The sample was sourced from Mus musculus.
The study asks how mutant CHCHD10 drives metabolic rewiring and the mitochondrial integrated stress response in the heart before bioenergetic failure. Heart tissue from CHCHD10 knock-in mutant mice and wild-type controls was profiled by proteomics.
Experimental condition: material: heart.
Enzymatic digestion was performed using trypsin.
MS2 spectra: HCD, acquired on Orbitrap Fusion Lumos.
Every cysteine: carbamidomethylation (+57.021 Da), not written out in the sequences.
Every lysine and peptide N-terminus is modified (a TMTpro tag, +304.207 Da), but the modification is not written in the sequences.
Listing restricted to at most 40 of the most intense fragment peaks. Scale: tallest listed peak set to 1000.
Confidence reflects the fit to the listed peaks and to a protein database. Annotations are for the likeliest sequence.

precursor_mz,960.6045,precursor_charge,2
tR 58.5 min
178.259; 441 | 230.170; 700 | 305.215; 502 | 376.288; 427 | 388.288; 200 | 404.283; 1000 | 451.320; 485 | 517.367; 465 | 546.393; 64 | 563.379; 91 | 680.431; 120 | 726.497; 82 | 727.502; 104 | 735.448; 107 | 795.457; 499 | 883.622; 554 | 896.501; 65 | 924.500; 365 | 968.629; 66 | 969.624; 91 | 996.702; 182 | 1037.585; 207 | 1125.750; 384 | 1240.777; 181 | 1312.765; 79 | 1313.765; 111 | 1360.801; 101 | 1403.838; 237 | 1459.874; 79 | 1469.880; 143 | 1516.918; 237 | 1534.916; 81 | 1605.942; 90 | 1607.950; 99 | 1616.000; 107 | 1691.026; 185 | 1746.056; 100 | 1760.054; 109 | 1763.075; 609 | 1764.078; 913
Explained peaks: y1 +K 451.320 | y2 +K 883.622 | y3 +I 996.702 | y4 +E 1125.750 | y4(2+) 563.379 | y5 +D 1240.777 | b3 +YLV 680.431 | b4 +D 795.457 | b5 +E 924.500 | b6 +I 1037.585 | b7 +K 1469.880 | b7(2+) 735.448 | a5 896.501 | intact tag 305.215
Proposed peptide: YLVDEIKK
Estimated confidence: near certain, 99%
Modifications: only the fixed ones
Chemical formula: C71[13C]21H153N13[15N]6O23
Calculated monoisotopic mass: 1919.1913 Da
Matched intensity: 36%
Bonds covered: 5 of 7
Protein match: Acidic amino acid decarboxylase GADL1 (Gadl1, Q80WP8)
Species: Mus musculus
Residues whose order the peaks leave open: Y1-V3